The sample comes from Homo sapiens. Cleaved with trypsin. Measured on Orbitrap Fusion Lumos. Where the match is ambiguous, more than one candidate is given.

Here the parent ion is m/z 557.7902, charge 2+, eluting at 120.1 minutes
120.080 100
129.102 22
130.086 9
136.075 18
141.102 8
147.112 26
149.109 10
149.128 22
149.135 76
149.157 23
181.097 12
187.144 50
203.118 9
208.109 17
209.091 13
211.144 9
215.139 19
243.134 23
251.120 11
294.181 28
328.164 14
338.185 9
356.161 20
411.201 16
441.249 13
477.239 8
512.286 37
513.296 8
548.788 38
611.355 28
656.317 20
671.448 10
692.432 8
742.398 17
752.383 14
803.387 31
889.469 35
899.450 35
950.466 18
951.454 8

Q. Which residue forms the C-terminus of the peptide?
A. K = lysine.

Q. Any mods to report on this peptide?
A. No modification to report.

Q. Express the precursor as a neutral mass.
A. Mass (neutral) 1113.566 Da, computed as (m/z − 1.00728) × 2.

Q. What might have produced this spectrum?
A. QPFMVAFFK [high, 99%]

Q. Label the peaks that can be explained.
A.
* 120.080 = imm(F)
* 129.102 = y(1)-H2O
* 130.086 = y(1)-NH3
* 147.112 = y(1)
* 208.109 = b(2)-H2O
* 209.091 = b(2)-NH3
* 294.181 = y(2)
* 356.161 = b(3)-NH3
* 441.249 = y(3)
* 512.286 = y(4)
* 548.788 = prec-H2O++
* 611.355 = y(5)
* 656.317 = b(6)-H2O
* 742.398 = y(6)
* 803.387 = b(7)-H2O
* 889.469 = y(7)
* 950.466 = b(8)-H2O

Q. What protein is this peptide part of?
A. Bone morphogenetic protein 5 (BMP5, P22003), residues 298 to 306 (other genes whose proteins hold it: 2).

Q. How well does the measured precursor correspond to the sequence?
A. m/z (calc) = 557.7913; error = -2.0 ppm.